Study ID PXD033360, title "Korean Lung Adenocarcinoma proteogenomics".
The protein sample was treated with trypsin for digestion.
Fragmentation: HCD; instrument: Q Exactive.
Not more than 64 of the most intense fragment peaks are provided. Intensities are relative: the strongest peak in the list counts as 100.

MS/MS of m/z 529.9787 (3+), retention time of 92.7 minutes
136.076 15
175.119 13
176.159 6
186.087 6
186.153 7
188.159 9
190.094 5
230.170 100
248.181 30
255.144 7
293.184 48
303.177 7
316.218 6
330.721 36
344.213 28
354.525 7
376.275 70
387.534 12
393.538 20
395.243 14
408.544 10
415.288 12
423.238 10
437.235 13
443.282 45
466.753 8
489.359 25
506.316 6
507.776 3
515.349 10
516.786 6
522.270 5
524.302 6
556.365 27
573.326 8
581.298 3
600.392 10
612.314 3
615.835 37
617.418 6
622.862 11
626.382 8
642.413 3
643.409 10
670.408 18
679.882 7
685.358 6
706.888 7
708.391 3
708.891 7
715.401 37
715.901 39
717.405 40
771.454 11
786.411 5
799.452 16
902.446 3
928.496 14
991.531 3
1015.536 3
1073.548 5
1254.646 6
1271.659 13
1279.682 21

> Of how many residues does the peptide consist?
It contains 9 residues.

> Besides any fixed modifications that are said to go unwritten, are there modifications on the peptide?
Yes (a TMT 6/10/11-plex tag on the N-terminus and a TMT 6/10/11-plex tag on K9).

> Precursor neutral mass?
Multiplying (m/z − 1.00728) by 3 gives a neutral mass of 1586.914 Da.

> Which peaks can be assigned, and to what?
230.170 [tag ion] | 316.218 [a1] | 330.721 [y3++] | 344.213 [b1] | 376.275 [y1] | 395.243 [y4++] | 415.288 [a2] | 443.282 [b2] | 507.776 [y6-H2O++] | 515.349 [y2-NH3] | 516.786 [y6++] | 524.302 [p-NH3+++] | 556.365 [b3] | 573.326 [y7++] | 622.862 [y8++] | 642.413 [a4] | 643.409 [y3-NH3] | 670.408 [b4] | 771.454 [a5] | 799.452 [b5] | 928.496 [b6] | 1015.536 [y6-NH3]

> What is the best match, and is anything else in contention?
(tmt)-NVLNEEQRK(tmt) [99%]

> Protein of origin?
Catalase (CAT, P04040), residues 449 to 457.

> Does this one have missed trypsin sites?
1 altogether: after R8.